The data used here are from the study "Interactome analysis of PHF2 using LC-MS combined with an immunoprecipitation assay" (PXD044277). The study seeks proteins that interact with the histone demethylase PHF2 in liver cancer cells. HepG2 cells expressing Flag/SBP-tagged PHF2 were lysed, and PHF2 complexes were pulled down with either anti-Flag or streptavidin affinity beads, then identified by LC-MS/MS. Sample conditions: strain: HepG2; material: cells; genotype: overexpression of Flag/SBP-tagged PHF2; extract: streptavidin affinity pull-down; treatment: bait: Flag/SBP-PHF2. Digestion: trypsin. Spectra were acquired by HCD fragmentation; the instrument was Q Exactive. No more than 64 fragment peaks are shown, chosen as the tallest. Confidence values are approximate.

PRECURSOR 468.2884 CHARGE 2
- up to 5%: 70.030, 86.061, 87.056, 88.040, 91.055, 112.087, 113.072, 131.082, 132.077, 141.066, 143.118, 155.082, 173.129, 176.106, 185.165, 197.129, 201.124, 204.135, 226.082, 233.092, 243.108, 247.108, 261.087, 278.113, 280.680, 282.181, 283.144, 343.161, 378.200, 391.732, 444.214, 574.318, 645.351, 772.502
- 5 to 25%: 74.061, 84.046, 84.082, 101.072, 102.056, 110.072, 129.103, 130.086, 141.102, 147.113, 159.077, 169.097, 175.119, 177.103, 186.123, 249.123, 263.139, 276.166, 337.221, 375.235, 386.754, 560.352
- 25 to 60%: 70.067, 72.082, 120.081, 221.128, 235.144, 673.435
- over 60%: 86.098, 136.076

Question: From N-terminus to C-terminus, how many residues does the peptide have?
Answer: A total of 7 residues.

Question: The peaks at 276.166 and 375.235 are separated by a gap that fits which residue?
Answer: A difference of 99.069 is observed; it matches valine (V), residue mass 99.068.

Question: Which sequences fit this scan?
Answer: YVLK(+57.02)VTR
Confidence: 90%

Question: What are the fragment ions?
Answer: 72.08 (immonium V), 86.10 (immonium L/I), 112.09 (immonium R-NH3), 136.08 (immonium Y), 173.13 (int VT-CO), 175.12 (y1), 201.12 (int VT), 235.14 (a2), 263.14 (b2), 276.17 (y2), 280.68 (y4++), 337.22 (y5++), 375.24 (y3), 386.75 (y6++), 560.35 (y4), 673.44 (y5), 772.50 (y6)

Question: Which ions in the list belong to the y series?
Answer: y1, y2, y3, y4, y5 and y6.

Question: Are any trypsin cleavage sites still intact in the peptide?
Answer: Zero missed sites.

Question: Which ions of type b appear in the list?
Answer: b2.

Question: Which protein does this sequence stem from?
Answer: Acetyl-CoA carboxylase 1 (ACACA, Q13085), residues 681 to 687.